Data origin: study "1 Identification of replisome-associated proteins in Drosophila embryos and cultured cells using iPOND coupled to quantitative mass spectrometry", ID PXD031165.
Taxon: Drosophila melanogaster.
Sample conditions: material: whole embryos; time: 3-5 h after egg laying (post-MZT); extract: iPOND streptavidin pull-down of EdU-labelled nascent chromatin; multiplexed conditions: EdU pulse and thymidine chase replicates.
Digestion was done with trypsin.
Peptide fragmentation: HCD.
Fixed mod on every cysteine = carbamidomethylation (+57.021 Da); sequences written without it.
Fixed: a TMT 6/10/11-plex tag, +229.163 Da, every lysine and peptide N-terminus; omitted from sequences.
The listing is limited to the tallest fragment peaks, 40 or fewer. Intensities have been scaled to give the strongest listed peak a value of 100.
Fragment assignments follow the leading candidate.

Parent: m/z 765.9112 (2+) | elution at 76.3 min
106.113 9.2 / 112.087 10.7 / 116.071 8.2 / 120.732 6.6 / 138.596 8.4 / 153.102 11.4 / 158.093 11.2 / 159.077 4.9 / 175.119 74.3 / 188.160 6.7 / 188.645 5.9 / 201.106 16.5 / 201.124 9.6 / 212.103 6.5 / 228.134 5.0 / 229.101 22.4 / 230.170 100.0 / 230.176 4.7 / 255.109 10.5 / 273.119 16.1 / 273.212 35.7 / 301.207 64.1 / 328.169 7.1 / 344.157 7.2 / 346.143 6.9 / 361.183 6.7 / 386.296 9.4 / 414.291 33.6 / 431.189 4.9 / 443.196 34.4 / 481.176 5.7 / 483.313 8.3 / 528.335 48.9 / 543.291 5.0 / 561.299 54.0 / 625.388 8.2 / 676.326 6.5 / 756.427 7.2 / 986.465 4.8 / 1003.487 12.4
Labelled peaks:
175.119: y1
361.183: y3
561.299: y5
676.326: y6
1003.487: y9
301.207: b1
414.291: b2
528.335: b3
625.388: b4
756.427: b5
158.093: y1-NH3
273.119: y2-NH3
344.157: y3-NH3
431.189: y4-NH3
543.291: y5-H2O
986.465: y9-NH3
273.212: a1
386.296: a2
159.077: int SA
201.106: int PM-CO
201.124: int IS
212.103: int NP
228.134: int LN
229.101: int PM
328.169: int PMV
346.143: int MVD
443.196: int PMVD
112.087: immonium R-NH3
230.170: whole tag
ID: ALNPMVDISADR
Assignment confidence: 99%
Mods: only the fixed ones | Calculated mass: 1529.8075 Da | Precursor error: +0.2 ppm | Backbone bonds with an ion: 9 of 11 | Residues the ladder does not order: I8-S9, A10-D11